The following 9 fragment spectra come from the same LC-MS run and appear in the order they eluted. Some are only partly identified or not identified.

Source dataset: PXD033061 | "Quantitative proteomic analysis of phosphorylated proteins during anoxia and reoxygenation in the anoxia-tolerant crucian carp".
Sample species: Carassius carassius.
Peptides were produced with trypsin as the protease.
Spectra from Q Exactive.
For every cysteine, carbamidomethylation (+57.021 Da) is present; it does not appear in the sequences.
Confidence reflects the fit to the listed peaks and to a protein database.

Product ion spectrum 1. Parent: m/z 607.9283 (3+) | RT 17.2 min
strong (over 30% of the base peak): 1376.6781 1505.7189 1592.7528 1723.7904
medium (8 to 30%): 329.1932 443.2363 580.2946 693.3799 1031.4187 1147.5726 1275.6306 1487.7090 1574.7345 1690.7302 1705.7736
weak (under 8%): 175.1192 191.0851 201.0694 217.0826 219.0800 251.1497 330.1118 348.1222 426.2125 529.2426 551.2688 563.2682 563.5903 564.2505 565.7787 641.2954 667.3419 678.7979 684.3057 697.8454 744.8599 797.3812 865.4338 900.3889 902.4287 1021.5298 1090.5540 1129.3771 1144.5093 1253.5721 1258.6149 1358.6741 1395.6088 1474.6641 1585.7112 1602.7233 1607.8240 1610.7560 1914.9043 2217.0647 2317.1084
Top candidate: MSETQGS(+79.97)RGDIHNPGR [moderate, 80%] / MSET(+79.97)QGSRGDIHNPGR [very low, 15%]
Positional isomers that this scan does not fully resolve.
Annotation, taking the likeliest candidate: y1 175.12, a2 191.09, b2-H2O 201.07, internal-SE 217.08, b2 219.08, internal-IH 251.15, y3 329.19, b3-H2O 330.11, b3 348.12, y4-NH3 426.21, y4 443.24, y5-NH3 563.27, y15 3+ 564.25, y5 580.29, y12-NH3 2+ 678.80, y6 693.38, y8 865.43, y9 1021.53, b10-H3PO4 1031.42, y10-H3PO4 1090.55, b11-H3PO4 1144.51, y11-H3PO4 1147.57, y12-H3PO4 1275.63, y13-H3PO4 1376.68, b13-H3PO4 1395.61, y13 1474.66, y14-H3PO4 1505.72, y15-H3PO4 1592.75, y15 1690.73

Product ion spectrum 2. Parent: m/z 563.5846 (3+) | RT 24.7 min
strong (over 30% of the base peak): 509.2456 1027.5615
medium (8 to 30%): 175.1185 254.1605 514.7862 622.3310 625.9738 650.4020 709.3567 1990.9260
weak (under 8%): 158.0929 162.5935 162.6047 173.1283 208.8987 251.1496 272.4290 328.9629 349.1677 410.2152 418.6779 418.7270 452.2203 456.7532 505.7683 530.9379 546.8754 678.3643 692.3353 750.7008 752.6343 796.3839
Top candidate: RPSS(+79.97)PSSNSSLGGYGR [low, 60%] / RPS(+79.97)SPSSNSSLGGYGR [very low, 20%] / RPSSPSS(+79.97)NSSLGGYGR [very low, 10%] / RPSSPS(+79.97)SNSSLGGYGR [very low, 10%]
Positional isomers that this scan does not fully resolve.
Annotation, taking the likeliest candidate: y1-NH3 158.09, y1 175.12, b2 254.16, b4-H3PO4 410.22, y4 452.22, y5 509.25, y6 622.33, y7-NH3 692.34, y7 709.36, y8 796.38

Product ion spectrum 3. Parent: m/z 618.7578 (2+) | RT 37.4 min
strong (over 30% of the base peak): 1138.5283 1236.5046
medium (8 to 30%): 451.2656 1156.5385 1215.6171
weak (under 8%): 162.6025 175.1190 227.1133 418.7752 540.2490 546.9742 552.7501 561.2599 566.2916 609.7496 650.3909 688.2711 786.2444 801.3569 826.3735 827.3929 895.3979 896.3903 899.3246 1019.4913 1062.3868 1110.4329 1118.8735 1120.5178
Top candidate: SRS(+79.97)MEDLYR [high, 85%]
PTMs: phosphorylation on S3
Formula: C47H78N15O20PS
Calculated mass: 1235.5006 Da
Error: +0.4 ppm
Explained intensity: 38%
Cleavages seen: 5 of 8
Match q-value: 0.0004
Annotation: y1 175.12, b2-NH3 227.11, y3 451.27, y4 566.29, precursor-H2O 2+ 609.75, b6-H3PO4 688.27, b6 786.24, b7-H3PO4 801.36, y6 826.37, y7-H3PO4 895.40, b7 899.32, b8 1062.39, precursor 1236.50

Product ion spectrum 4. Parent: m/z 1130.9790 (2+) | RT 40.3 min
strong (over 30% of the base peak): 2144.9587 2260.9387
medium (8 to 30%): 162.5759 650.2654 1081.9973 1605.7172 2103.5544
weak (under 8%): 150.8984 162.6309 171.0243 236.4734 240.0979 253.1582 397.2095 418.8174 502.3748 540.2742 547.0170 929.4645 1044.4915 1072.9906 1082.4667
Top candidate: LTQQS(+79.97)SSFEEDTKSTDSYK [very low, 25%] / LTQQSSS(+79.97)FEEDTKSTDSYK [very low, 20%] / LTQQSS(+79.97)SFEEDTKSTDSYK [very low, 10%] / LT(+79.97)QQSSSFEEDTKSTDSYK [very low, 5%]
Positional isomers that this scan does not fully resolve.
Annotation, taking the likeliest candidate: y3 397.21, b5-H3PO4 540.27, y8 929.46, y9 1044.49, precursor-H3PO4 2+ 1082.00, y14-H2O 1605.72, precursor 2260.94

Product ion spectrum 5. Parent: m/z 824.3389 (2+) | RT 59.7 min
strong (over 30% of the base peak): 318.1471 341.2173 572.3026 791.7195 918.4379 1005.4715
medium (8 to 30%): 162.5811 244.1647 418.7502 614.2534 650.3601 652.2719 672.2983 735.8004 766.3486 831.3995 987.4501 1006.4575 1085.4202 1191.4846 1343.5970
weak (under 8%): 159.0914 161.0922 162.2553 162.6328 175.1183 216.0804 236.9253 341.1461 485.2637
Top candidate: TSTS(+79.97)WSSCVSGSPPK [very low, 30%] / TS(+79.97)TSWSSCVSGSPPK [very low, 25%] / T(+79.97)STSWSSCVSGSPPK [very low, 15%] / TST(+79.97)SWSSCVSGSPPK [very low, 15%]
Positional isomers that this scan does not fully resolve.
Annotation, taking the likeliest candidate: Imm-W 159.09, a2 161.09, y2 244.16, y3 341.22, y6 572.30, y8 831.40, y9 918.44, y10-H2O 987.45, y10 1005.47

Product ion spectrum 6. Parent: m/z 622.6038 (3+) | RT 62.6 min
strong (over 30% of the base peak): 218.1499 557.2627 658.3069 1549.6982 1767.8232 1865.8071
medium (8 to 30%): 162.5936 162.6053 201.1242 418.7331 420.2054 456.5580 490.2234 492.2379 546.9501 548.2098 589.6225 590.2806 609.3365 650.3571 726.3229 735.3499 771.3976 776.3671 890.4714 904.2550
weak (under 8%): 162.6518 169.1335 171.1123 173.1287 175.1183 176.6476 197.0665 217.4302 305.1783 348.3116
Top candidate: IGEHS(+79.97)FDQTLTHMNR [moderate, 65%] / IGEHSFDQT(+79.97)LTHMNR [very low, 25%]
Positional isomers that this scan does not fully resolve.
Annotation, taking the likeliest candidate: b2 171.11, y1 175.12, y3 420.21, y8-NH3 2+ 492.24, b9 2+ 548.21, y4 557.26, y5 658.31, y6 771.40, precursor 1865.81

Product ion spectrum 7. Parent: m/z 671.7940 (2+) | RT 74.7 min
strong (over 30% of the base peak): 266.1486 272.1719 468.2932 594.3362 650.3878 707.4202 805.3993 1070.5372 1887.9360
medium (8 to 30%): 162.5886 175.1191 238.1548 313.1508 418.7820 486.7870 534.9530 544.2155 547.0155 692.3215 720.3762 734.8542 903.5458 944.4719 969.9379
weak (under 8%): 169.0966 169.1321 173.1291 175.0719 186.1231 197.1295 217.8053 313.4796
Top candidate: SSS(+79.97)PVIGS(+79.97)PPVR [high, 95%]
PTMs: phosphorylation on S3 and phosphorylation on S8
Formula: C51H89N15O23P2
Calculated mass: 1341.5731 Da
Error: +0.3 ppm
Explained intensity: 39%
Cleavages seen: 5 of 11
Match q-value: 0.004
Annotation: b2 175.07, y1 175.12, y4 468.29, y6-H3PO4 594.34, y6 692.32, y7-H3PO4 707.42, y7 805.40, y9-H3PO4 903.55, y10-H3PO4 1070.54

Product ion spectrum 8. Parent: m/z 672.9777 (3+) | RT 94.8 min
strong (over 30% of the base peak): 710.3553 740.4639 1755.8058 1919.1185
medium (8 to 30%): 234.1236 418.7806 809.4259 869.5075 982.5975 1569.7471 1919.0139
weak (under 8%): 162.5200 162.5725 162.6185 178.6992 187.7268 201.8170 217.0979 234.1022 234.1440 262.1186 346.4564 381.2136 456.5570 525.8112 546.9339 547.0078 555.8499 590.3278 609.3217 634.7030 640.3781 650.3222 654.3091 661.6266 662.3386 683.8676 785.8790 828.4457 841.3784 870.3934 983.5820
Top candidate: NFGEDMDDDKLKDIFSK [high, 90%]
PTMs: none
Formula: C87H133N21O32S
Calculated mass: 2015.9146 Da
Error: -1.7 ppm
Explained intensity: 29%
Cleavages seen: 6 of 16
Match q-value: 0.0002
Annotation: a2 234.12, y2 234.14, b2 262.12, y3 381.21, y5 609.32, y11 2+ 662.34, y14-NH3 2+ 841.38, y13 1569.75, y15 1755.81

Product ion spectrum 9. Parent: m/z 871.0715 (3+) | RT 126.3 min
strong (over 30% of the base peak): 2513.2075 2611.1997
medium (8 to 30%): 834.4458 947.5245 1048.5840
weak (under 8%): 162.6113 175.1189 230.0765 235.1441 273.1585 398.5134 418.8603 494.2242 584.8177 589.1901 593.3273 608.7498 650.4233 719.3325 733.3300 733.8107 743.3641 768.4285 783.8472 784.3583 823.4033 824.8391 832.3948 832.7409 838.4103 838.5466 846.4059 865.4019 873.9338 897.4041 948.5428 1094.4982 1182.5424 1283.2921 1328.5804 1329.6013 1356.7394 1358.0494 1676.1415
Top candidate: YVTDRFDS(+79.97)QSFHTIGVEFLNR [moderate, 70%] / YVTDRFDSQS(+79.97)FHTIGVEFLNR [very low, 20%]
Positional isomers that this scan does not fully resolve.
Annotation, taking the likeliest candidate: y1 175.12, a2 235.14, y10-NH3 2+ 584.82, y10 2+ 593.33, b12-H3PO4 2+ 733.33, b13-H3PO4 2+ 783.85, y7 834.45, precursor-H3PO4 3+ 838.41, precursor-NH3 3+ 865.40, b7 897.40, y8 947.52, y9 1048.58, b9-H3PO4 1094.50, b11-H3PO4 1328.58, precursor 2611.20